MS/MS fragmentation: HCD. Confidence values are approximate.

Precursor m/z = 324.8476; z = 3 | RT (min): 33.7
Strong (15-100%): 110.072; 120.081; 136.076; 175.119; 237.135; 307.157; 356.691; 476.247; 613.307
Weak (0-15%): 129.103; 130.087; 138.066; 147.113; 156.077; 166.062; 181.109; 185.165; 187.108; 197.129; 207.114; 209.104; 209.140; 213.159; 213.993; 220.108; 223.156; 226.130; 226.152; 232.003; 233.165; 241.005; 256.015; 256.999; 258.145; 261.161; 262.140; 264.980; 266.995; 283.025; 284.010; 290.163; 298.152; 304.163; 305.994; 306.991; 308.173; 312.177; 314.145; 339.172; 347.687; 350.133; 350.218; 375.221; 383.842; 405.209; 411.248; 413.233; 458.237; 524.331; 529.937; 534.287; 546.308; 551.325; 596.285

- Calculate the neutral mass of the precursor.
  Applying (m/z − 1.00728) × 3 yields 971.521 Da.

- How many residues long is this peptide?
  Its length is 8 residues.

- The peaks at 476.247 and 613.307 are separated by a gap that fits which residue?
  The spacing comes out at 137.060. That corresponds to histidine (H), residue mass 137.059.

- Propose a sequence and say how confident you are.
  FLVHATER, probability 0.99

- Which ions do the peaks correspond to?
  * 120.08 = F immonium
* 307.16 = y5 2+
* 476.25 = y4
* 237.14 = int VH
* 110.07 = H immonium
* 613.31 = y5
* 175.12 = y1
* 356.69 = y6 2+
* 405.21 = y3
* 185.17 = int LV-CO
* 233.17 = a2
* 308.17 = int VHA
* 413.23 = y7 2+
* 209.10 = int HA
* 209.14 = int VH-CO
* 350.22 = int LVH
* 298.15 = y5-H2O 2+
* 458.24 = y4-H2O
* 304.16 = y2
* 347.69 = y6-H2O 2+
* 261.16 = b2
* 181.11 = int HA-CO
* 213.16 = int LV
* 596.29 = y5-NH3

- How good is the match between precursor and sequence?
  Calculated m/z 324.8469 implies an error of +2.2 ppm.

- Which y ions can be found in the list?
  y1, y2, y3, y4, y5, y6 and y7.

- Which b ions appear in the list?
  b2.